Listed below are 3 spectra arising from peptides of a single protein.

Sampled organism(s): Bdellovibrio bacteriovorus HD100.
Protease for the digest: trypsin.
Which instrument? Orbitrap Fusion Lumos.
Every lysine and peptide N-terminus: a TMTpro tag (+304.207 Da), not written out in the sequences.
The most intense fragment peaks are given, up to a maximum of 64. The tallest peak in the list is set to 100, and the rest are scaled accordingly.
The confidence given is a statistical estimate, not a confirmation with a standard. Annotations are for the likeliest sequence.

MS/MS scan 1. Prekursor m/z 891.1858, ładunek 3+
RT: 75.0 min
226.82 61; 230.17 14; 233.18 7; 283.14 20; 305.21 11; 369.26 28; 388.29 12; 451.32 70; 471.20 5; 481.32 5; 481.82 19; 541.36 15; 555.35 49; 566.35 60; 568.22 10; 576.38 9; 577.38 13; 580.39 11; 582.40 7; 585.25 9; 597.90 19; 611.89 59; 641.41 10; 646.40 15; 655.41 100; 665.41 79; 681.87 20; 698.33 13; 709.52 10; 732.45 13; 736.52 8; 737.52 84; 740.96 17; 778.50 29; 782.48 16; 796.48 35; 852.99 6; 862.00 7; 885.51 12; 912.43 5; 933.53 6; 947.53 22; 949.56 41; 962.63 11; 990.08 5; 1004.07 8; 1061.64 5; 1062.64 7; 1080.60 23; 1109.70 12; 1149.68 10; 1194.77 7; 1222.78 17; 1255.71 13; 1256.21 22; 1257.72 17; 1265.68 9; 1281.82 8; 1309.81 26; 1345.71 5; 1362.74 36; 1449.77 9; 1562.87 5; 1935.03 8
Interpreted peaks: 451.32 y(1) +K; 566.35 y(2) +D; 665.41 y(3) +V; 778.50 y(4) +I; 949.56 y(6) +GN; 1080.60 y(7) +M; 1265.68 y(9) +GQ; 1362.74 y(10) +P; 681.87 y(10)^2; 1449.77 y(11) +S; 1935.03 y(15); 737.52 b(1) +K; 369.26 b(1)^2; 962.63 b(3) +PQ; 481.82 b(3)^2; 1109.70 b(4) +F; 555.35 b(4)^2; 1222.78 b(5) +L; 611.89 b(5)^2; 1309.81 b(6) +S; 655.41 b(6)^2; 732.45 b(8)^2 +PG; 796.48 b(9)^2 +Q; 862.00 b(10)^2 +M; 947.53 b(12)^2 +GN; 1004.07 b(13)^2 +I; 1345.71 y(10)-NH3; 646.40 b(6)-H2O^2; 852.99 b(10)-H2O^2; 709.52 a(1); 1281.82 a(6); 885.51 precursor-NH3^3; 283.14 int. PGQ; 471.20 int. PGQMG; 585.25 int. PGQMGN; 305.21 tag ion
Match: KPQFLSPGQMGNIVDK
Match confidence: high, 99%
Lower-ranked matches: nothing close

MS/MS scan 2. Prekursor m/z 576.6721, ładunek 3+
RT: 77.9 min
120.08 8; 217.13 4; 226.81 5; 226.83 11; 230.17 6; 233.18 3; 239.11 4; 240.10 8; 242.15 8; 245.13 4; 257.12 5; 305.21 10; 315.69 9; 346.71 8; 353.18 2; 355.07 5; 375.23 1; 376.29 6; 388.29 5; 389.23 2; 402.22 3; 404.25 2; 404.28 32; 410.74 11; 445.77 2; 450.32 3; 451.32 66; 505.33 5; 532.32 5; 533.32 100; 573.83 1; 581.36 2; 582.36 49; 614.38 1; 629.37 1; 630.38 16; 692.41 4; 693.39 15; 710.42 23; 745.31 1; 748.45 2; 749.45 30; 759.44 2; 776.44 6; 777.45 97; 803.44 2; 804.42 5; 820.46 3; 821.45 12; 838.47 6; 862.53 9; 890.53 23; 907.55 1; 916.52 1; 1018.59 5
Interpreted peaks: 451.32 y(1) +K; 582.36 y(2) +M; 710.42 y(3) +Q; 838.47 y(4) +Q; 404.28 b(1) +V; 533.32 b(2) +E; 630.38 b(3) +P; 777.45 b(4) +F; 890.53 b(5) +L; 1018.59 b(6) +Q; 692.41 y(3)-H2O; 693.39 y(3)-NH3; 820.46 y(4)-H2O; 821.45 y(4)-NH3; 759.44 b(4)-H2O; 376.29 a(1); 505.33 a(2); 749.45 a(4); 862.53 a(5); 217.13 int. PF-CO; 242.15 int. LQ; 245.13 int. PF; 257.12 int. QQ; 120.08 immonium F; 305.21 tag ion
Match: VEPFLQQMK
Match confidence: high, 99%
Lower-ranked matches: nothing close

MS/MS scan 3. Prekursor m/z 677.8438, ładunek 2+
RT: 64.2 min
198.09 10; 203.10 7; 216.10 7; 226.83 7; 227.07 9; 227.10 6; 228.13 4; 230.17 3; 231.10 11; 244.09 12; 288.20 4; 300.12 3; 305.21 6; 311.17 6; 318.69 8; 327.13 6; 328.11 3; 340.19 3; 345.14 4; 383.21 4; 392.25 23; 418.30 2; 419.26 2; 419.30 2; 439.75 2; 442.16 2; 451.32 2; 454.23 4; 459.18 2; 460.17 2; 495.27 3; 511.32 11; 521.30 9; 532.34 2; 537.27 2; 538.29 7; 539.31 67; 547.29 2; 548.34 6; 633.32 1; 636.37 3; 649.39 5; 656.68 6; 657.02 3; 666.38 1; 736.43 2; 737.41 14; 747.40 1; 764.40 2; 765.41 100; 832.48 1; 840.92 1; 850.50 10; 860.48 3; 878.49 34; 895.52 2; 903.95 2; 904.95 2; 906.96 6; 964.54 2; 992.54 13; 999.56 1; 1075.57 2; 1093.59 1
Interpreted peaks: 392.25 b(1) +S; 539.31 b(2) +F; 636.37 b(3) +P; 765.41 b(4) +E; 878.49 b(5) +L; 992.54 b(6) +N; 1093.59 b(7) +T; 244.09 y(2)-H2O; 345.14 y(3)-H2O; 459.18 y(4)-H2O; 460.17 y(4)-NH3; 521.30 b(2)-H2O; 747.40 b(4)-H2O; 860.48 b(5)-H2O; 1075.57 b(7)-H2O; 511.32 a(2); 737.41 a(4); 850.50 a(5); 964.54 a(6); 198.09 int. NT-H2O; 203.10 int. TE-CO; 216.10 int. NT; 227.10 int. PE; 228.13 int. LN; 231.10 int. TE; 340.19 int. PEL; 454.23 int. PELN; 305.21 tag ion
Match: SFPELNTEN
Match confidence: high, 99%
Lower-ranked matches: nothing close

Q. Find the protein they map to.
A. 2-dehydro-3-deoxyphosphooctonate aldolase (kdsA, P61653).

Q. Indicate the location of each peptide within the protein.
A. KPQFLSPGQMGNIVDK (143-158), VEPFLQQMK (264-272), SFPELNTEN (280-288).

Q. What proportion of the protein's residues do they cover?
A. Coverage = 34/288 residues = 12%.